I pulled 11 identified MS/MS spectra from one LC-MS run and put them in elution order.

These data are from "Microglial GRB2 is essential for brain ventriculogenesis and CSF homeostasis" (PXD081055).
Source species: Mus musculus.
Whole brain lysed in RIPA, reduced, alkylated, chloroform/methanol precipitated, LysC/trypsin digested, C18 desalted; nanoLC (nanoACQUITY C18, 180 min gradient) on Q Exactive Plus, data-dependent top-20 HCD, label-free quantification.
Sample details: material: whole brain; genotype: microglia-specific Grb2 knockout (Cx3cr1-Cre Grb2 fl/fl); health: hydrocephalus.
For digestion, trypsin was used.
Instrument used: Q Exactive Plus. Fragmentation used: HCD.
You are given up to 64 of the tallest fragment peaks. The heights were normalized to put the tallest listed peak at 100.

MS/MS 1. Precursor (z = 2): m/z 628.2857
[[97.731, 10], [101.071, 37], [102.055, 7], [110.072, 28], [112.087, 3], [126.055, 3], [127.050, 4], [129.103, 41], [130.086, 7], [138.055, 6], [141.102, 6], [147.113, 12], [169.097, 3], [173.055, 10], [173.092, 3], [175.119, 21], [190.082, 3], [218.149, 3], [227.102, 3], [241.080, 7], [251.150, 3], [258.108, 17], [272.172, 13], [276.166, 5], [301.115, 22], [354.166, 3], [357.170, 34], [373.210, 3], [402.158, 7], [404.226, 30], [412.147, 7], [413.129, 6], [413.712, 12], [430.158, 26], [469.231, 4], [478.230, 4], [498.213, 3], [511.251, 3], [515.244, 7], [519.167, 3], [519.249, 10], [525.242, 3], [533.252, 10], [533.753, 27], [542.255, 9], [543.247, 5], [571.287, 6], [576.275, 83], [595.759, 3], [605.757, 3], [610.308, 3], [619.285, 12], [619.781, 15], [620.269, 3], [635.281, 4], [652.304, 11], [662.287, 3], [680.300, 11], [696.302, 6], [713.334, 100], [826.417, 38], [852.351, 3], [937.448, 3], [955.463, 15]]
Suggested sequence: GDQELHGDQTR
Conf.: 99%
Modifications: none
Formula: C49H78N18O21
Mass error: -1.6 ppm
Bond coverage: 9 of 10
From protein: Cell adhesion molecule 3 (Cadm3, Q99N28)
What each peak is: immonium Q at 101.071, immonium E at 102.055, immonium H at 110.072, immonium R-NH3 at 112.087, b2 at 173.055, y1 at 175.119, int(LH) at 251.150, int(QE) at 258.108, y2 at 276.166, b3 at 301.115, y6 2+ at 357.170, y3 at 404.226, b4-H2O at 412.147, b4-NH3 at 413.129, y7 2+ at 413.712, b4 at 430.158, y8-H2O 2+ at 469.231, y8 2+ at 478.230, a5 at 515.244, y4 at 519.249, y9-NH3 2+ at 533.753, b5 at 543.247, y5 at 576.275, precursor-H2O 2+ at 619.285, precursor-H2O 2+ isotope at 619.781, a6 at 652.304, b6-H2O at 662.287, b6 at 680.300, y6-NH3 at 696.302, y6 at 713.334, y7 at 826.417, b8 at 852.351, y8-H2O at 937.448, y8 at 955.463

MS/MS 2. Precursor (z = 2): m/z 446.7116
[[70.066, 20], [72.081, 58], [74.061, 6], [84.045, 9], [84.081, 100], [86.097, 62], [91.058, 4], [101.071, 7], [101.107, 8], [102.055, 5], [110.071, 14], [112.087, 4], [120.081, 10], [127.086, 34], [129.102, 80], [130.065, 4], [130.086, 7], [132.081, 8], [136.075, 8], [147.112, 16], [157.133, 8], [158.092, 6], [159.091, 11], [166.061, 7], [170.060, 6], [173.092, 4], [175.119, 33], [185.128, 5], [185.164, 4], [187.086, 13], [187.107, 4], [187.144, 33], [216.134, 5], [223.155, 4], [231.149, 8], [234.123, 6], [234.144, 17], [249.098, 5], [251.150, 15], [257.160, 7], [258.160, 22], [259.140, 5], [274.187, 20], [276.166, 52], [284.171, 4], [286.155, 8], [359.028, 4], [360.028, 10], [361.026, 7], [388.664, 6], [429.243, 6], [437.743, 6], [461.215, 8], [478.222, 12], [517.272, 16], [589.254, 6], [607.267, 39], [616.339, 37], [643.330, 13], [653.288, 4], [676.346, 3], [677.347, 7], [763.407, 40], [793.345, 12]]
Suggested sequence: VWESDTR
Conf.: 99%
Modifications: none
Formula: C38H57N11O14
Mass error: +0.0 ppm
Bond coverage: 5 of 6
From protein: Arf-GAP with GTPase, ANK repeat and PH domain-containing protein 2 (Agap2, Q3UHD9)
What each peak is: immonium V at 72.081, immonium T at 74.061, immonium E-H2O at 84.045, immonium E at 102.055, immonium R-NH3 at 112.087, y1-NH3 at 158.092, immonium W at 159.091, y1 at 175.119, a2 at 258.160, y2-NH3 at 259.140, y2 at 276.166, b2 at 286.155, y6-NH3 2+ at 388.664, y4 at 478.222, y5-H2O at 589.254, y5 at 607.267, y6 at 793.345

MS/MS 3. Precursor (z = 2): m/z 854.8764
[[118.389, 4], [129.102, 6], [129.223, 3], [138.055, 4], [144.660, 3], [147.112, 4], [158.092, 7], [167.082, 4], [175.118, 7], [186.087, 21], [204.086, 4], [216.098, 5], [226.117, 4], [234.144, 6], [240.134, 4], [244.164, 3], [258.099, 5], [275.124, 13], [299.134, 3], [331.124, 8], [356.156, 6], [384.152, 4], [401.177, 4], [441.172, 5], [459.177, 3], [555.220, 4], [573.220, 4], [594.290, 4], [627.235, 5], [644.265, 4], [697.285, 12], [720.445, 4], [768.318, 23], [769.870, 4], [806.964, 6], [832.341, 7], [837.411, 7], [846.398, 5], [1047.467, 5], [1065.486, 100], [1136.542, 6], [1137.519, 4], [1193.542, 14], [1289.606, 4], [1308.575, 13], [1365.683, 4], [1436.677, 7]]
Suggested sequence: NASGADGAPSLAC(+57.02)TSDSK
Conf.: 99%
Modifications: carbamidomethylation on C13
Formula: C66H109N21O30S
Mass error: +0.7 ppm
Bond coverage: 9 of 17
From protein: Protein PRRC2B (Prrc2b, Q7TPM1)
What each peak is: y1-H2O at 129.102, y1 at 147.112, a2 at 158.092, b2 at 186.087, int(ASG) at 216.098, int(GAP) at 226.117, y2 at 234.144, int(SGAD) at 331.124, b5-NH3 at 384.152, b5 at 401.177, b7-H2O at 555.220, b7 at 573.220, b8-NH3 at 627.235, b8 at 644.265, y6 at 697.285, y7 at 768.318, y10-H2O at 1047.467, y10 at 1065.486, y12 at 1193.542, y13 at 1308.575

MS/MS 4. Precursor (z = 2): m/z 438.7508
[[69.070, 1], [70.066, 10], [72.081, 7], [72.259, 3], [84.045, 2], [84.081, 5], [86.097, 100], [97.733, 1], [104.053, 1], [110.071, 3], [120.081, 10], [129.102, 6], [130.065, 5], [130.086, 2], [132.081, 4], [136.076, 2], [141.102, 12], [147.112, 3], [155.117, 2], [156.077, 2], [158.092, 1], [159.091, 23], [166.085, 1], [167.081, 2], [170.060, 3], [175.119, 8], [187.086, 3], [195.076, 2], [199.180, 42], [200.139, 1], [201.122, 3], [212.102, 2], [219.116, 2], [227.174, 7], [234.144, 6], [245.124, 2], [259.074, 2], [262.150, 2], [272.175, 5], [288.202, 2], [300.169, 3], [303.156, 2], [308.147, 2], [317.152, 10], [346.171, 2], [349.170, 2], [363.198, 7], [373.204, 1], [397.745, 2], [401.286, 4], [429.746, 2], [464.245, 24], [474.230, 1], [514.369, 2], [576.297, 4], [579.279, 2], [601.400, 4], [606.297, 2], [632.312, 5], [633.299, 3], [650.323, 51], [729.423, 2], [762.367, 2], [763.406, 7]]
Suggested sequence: LLWTTSR
Conf.: 99%
Modifications: none
Formula: C40H65N11O11
Mass error: +0.6 ppm
Bond coverage: 6 of 6
What each peak is: immonium L/I at 86.097, y1-NH3 at 158.092, immonium W at 159.091, y1 at 175.119, a2 at 199.180, b2 at 227.174, y2-NH3 at 245.124, y2 at 262.150, int(LW-CO) at 272.175, int(LW) at 300.169, y5-NH3 2+ at 317.152, y3-NH3 at 346.171, y3 at 363.198, y6-H2O 2+ at 373.204, precursor-H2O 2+ at 429.746, y4 at 464.245, y5-H2O at 632.312, y5-NH3 at 633.299, y5 at 650.323, y6 at 763.406

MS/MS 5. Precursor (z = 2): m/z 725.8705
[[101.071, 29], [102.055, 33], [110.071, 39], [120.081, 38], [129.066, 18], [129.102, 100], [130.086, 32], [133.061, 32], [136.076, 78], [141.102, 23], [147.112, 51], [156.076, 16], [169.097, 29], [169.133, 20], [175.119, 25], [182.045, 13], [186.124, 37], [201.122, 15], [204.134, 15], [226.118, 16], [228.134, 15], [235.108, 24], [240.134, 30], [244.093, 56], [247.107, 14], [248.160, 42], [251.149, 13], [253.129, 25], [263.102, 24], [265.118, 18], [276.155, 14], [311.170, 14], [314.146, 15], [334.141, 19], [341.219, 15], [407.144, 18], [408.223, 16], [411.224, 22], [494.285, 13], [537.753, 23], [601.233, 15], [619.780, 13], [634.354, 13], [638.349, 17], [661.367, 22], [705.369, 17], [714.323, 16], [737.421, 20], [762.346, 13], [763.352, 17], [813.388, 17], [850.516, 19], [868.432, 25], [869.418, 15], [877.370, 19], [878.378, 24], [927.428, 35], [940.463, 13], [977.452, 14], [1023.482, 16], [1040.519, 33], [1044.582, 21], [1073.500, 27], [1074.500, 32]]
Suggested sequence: DQYGHLVNIYTK
Conf.: 99%
Modifications: none
Formula: C66H99N17O20
Mass error: +0.8 ppm
Bond coverage: 10 of 11
From protein: Huntingtin-interacting protein 1-related protein (Hip1r, Q9JKY5)
What each peak is: immonium Q at 101.071, immonium H at 110.071, y1-H2O at 129.102, y1-NH3 at 130.086, immonium Y at 136.076, y1 at 147.112, b2 at 244.093, y2 at 248.160, y3 at 411.224, y8 2+ at 494.285, b5 at 601.233, y5 at 638.349, b6 at 714.323, y6 at 737.421, b7 at 813.388, b8 at 927.428, b9-NH3 at 1023.482, b9 at 1040.519, y9 at 1044.582

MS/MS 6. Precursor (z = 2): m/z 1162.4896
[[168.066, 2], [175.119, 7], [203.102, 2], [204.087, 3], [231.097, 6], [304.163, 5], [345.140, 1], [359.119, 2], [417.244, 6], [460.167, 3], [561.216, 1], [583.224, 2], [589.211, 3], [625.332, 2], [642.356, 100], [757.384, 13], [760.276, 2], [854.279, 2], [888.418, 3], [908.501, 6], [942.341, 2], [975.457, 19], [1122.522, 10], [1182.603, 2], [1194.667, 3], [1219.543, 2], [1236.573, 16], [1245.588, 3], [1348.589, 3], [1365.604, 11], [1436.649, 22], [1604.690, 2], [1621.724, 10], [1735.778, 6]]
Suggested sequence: TENDENGQAENFSMDPQLER
Conf.: 99%
Modifications: none
Formula: C93H142N28O40S
Mass error: -0.5 ppm
Bond coverage: 17 of 19
From protein: Dynamin-3 (Dnm3, Q8BZ98)
What each peak is: y1 at 175.119, a2 at 203.102, b2 at 231.097, y2 at 304.163, b3 at 345.140, int(END) at 359.119, y3 at 417.244, b4 at 460.167, a5 at 561.216, b5 at 589.211, y5-NH3 at 625.332, y5 at 642.356, y6 at 757.384, b7 at 760.276, y7 at 888.418, b9-NH3 at 942.341, y8 at 975.457, y9 at 1122.522, y10-NH3 at 1219.543, y10 at 1236.573, y11-NH3 at 1348.589, y11 at 1365.604, y12 at 1436.649, y14-NH3 at 1604.690, y14 at 1621.724, y15 at 1735.778

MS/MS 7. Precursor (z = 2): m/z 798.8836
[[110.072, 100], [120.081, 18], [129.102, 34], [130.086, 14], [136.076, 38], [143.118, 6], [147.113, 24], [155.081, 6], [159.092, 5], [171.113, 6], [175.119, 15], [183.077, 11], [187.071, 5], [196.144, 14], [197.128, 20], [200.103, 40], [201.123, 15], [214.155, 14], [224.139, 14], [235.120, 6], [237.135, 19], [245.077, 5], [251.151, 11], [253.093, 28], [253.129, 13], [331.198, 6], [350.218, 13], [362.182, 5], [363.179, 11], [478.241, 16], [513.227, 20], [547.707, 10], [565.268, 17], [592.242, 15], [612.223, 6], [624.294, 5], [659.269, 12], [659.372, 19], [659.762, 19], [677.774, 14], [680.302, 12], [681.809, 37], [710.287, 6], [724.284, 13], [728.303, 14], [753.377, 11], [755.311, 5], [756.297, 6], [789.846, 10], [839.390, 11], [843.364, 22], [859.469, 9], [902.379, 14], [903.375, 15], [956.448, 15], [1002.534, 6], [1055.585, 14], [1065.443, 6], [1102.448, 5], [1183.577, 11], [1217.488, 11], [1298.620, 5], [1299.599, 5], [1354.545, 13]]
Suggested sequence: AQVDNLLYDSPGAHP
Conf.: 99%
Modifications: none
Formula: C70H105N19O24
Mass error: -3.3 ppm
Bond coverage: 8 of 14
From protein: Spermatogenesis-associated protein 2-like protein (Spata2l, Q8BNN1)
What each peak is: immonium H at 110.072, immonium Y at 136.076, b2-NH3 at 183.077, b2 at 200.103, y2-H2O at 235.120, y2 at 253.129, y4-H2O at 363.179, y5 at 478.241, y6 at 565.268, b6-NH3 at 624.294, y7 at 680.302, y8 at 843.364, y9 at 956.448, y11 at 1183.577

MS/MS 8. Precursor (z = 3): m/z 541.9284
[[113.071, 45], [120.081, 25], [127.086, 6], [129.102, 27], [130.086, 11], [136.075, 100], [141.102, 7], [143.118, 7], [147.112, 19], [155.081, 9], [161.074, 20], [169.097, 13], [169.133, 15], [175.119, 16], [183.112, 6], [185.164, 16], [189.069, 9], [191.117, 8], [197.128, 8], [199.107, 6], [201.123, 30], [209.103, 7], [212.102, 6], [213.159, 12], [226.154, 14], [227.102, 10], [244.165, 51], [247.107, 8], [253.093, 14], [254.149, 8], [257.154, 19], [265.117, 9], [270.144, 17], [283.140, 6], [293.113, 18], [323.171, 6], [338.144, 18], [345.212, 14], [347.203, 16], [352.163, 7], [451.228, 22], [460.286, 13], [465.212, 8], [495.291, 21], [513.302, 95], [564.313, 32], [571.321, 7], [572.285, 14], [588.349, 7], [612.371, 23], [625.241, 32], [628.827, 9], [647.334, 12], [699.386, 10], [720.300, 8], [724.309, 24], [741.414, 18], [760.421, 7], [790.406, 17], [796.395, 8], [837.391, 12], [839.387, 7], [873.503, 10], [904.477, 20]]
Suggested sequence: GMYDGPVYEVPATPK
Conf.: 99%
Modifications: none
Formula: C74H110N16O23S
Mass error: -1.0 ppm
Bond coverage: 8 of 14
From protein: Dihydropyrimidinase-related protein 1 (Crmp1, P97427)
What each peak is: y1-H2O at 129.102, y1-NH3 at 130.086, immonium Y at 136.075, y1 at 147.112, a2 at 161.074, b2 at 189.069, y2-H2O at 226.154, y2 at 244.165, int(GPV) at 254.149, y5 2+ at 257.154, int(PAT) at 270.144, y3 at 345.212, y5-H2O at 495.291, y5 at 513.302, y6 at 612.371, b7 at 720.300, y7 at 741.414, y8 at 904.477

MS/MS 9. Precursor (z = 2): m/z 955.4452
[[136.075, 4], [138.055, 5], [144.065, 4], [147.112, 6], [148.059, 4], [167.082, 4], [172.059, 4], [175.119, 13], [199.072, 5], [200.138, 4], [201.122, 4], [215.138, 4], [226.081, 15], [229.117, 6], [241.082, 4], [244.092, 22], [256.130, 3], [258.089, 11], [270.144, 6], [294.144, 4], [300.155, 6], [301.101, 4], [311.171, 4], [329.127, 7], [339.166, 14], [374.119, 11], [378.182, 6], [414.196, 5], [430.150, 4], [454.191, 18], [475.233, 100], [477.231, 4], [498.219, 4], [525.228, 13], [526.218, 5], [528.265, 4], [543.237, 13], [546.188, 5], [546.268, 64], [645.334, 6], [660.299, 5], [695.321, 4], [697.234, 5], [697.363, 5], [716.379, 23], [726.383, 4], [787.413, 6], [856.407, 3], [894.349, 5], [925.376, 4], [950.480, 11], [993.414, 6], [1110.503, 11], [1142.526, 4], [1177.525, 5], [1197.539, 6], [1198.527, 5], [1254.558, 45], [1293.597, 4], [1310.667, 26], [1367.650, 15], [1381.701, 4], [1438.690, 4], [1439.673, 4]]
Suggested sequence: ENLDALGSC(+57.02)YAAVAPC(+57.02)AK
Conf.: 99%
Modifications: carbamidomethylation on C9 and carbamidomethylation on C16
Formula: C80H128N22O28S2
Mass error: +2.5 ppm
Bond coverage: 14 of 17
What each peak is: immonium Y at 136.075, y1 at 147.112, y2-H2O at 200.138, y2-NH3 at 201.122, b2-H2O at 226.081, int(LD) at 229.117, b2 at 244.092, int(PC(+57.02)) at 258.089, int(LDA) at 300.155, int(APC(+57.02)) at 329.127, b3-H2O at 339.166, y3 at 378.182, int(NLDA) at 414.196, b4-H2O at 454.191, y4 at 475.233, b5-H2O at 525.228, b5-NH3 at 526.218, b5 at 543.237, y5 at 546.268, y6 at 645.334, y7 at 716.379, y8 at 787.413, y9 at 950.480, y10 at 1110.503, y11 at 1197.539, y12 at 1254.558, y13 at 1367.650, y14 at 1438.690

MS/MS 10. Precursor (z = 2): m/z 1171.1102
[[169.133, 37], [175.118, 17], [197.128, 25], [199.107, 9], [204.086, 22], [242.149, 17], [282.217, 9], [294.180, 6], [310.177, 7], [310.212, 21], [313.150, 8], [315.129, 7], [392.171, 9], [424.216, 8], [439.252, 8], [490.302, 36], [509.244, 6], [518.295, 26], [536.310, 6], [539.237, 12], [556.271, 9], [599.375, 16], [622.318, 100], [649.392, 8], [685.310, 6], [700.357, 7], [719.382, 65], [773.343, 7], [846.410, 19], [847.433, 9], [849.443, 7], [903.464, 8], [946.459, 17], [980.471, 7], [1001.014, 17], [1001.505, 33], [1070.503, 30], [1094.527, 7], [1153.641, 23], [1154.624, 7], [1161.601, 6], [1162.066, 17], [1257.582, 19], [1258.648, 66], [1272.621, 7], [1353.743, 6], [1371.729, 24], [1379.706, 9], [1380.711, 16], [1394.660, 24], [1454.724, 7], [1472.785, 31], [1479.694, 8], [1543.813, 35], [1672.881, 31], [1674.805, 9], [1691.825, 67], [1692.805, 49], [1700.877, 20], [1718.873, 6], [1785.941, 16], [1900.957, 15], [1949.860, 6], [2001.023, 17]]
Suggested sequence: LQQADIEATLSPNLQPLGNYR
Conf.: 98%
Modifications: none
Formula: C102H165N29O34
Mass error: -0.7 ppm
Bond coverage: 11 of 20
From protein: PNMA family member 8B (Pnma8b, G3X9N3)
What each peak is: y1 at 175.118, b2 at 242.149, int(QAD) at 315.129, b4-NH3 at 424.216, y4 at 509.244, b5-NH3 at 539.237, b5 at 556.271, y6 at 719.382, y7 at 847.433, y11 at 1258.648, y12 at 1371.729, y13 at 1472.785, y14 at 1543.813, y16 at 1785.941, y17 at 1900.957
Likely co-fragmented peptide: EPIPVLPTVHYNMGGIPTNYK [z=2] - y2 at 310.177, y5 at 622.318, b6 at 649.392, y8 at 849.443, y10 at 1094.527, y11 at 1257.582, y18 at 2001.023

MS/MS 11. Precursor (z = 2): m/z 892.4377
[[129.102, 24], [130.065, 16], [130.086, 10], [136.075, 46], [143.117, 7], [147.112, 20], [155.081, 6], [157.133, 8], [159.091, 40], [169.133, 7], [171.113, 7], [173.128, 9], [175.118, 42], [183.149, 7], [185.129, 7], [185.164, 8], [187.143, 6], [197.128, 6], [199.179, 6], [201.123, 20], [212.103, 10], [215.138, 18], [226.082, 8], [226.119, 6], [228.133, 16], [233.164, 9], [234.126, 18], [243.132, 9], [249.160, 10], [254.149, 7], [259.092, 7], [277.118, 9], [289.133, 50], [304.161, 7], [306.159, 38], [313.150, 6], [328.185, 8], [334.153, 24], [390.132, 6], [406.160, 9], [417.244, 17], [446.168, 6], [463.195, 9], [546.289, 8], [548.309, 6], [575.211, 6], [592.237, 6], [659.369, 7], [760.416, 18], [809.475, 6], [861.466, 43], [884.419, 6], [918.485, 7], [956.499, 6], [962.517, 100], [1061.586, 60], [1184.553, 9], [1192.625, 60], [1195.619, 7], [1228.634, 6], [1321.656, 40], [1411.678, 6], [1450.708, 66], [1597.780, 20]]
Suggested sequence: WFEEMVTTTLELER
Conf.: 90%
Modifications: none
Formula: C80H122N18O26S
Mass error: +6.2 ppm
Bond coverage: 13 of 13
From protein: Growth arrest-specific protein 7 (Gas7, Q60780)
What each peak is: immonium W at 159.091, int(VT-CO) at 173.128, y1 at 175.118, int(TL-CO) at 187.143, int(TL-H2O) at 197.128, int(VT) at 201.123, int(TL) at 215.138, int(LE) at 243.132, int(EE) at 259.092, int(FE) at 277.118, y2 at 304.161, a2 at 306.159, b2 at 334.153, int(EEM) at 390.132, int(FEE) at 406.160, y3 at 417.244, b3 at 463.195, y4 at 546.289, b4 at 592.237, y5 at 659.369, y6 at 760.416, y7 at 861.466, y8 at 962.517, y9 at 1061.586, y10 at 1192.625, y11 at 1321.656, y12 at 1450.708, y13 at 1597.780